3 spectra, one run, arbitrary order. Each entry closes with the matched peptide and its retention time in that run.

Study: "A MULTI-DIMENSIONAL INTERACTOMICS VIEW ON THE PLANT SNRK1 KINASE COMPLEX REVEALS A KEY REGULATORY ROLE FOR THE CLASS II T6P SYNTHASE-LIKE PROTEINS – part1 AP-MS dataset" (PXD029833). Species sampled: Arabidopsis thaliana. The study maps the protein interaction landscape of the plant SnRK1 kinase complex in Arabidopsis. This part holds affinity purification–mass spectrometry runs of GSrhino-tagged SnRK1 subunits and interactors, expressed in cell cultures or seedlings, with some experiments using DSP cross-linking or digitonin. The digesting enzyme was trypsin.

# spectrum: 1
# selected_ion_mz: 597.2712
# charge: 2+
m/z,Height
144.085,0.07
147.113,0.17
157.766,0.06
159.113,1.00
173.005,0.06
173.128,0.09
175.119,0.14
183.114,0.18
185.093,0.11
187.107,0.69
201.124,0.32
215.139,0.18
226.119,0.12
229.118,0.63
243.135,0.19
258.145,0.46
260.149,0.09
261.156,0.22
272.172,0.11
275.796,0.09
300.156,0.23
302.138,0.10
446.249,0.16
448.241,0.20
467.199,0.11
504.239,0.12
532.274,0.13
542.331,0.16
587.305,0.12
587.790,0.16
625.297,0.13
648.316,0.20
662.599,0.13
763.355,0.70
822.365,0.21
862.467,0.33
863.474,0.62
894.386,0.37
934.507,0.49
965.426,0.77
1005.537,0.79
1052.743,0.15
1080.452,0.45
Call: LDAMDAETAEK, probability 99%
What each peak is: 147.113 [y1] | 448.241 [y4] | 648.316 [y6] | 894.386 [y8] | 965.426 [y9] | 1080.452 [y10] | 229.118 [b2] | 300.156 [b3] | 258.145 [y2-H2O] | 201.124 [a2] | 302.138 [int(AET)]
RT: 20.6 min

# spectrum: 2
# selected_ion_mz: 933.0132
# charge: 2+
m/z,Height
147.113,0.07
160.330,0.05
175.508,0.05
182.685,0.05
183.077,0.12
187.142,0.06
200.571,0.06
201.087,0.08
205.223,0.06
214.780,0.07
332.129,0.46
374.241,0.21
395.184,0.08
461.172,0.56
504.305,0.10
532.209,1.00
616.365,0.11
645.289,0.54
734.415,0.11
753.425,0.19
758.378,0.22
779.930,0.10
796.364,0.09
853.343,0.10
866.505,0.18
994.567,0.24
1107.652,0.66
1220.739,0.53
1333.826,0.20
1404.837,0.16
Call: [+42.0106]-SAMEALILQLHEIGAVK, probability 99%
What each peak is: 147.113 [y1] | 374.241 [y4] | 616.365 [y6] | 753.425 [y7] | 866.505 [y8] | 994.567 [y9] | 1107.652 [y10] | 1220.739 [y11] | 1333.826 [y12] | 1404.837 [y13] | 201.087 [b2] | 332.129 [b3] | 461.172 [b4] | 532.209 [b5] | 645.289 [b6] | 758.378 [b7] | 183.077 [b2-H2O]
RT: 50.9 min

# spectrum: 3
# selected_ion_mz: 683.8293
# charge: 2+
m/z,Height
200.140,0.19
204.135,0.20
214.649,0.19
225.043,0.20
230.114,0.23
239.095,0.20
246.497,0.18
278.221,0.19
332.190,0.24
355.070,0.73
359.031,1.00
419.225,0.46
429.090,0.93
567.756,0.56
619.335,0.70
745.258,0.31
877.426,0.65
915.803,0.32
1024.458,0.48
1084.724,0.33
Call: ITQM[+15.9949]EESISQGK, probability 99%
What each peak is: 204.135 [y2] | 332.190 [y3] | 419.225 [y4] | 619.335 [y6] | 877.426 [y8] | 1024.458 [y9] | 567.756 [y10-H2O++]
RT: 16.5 min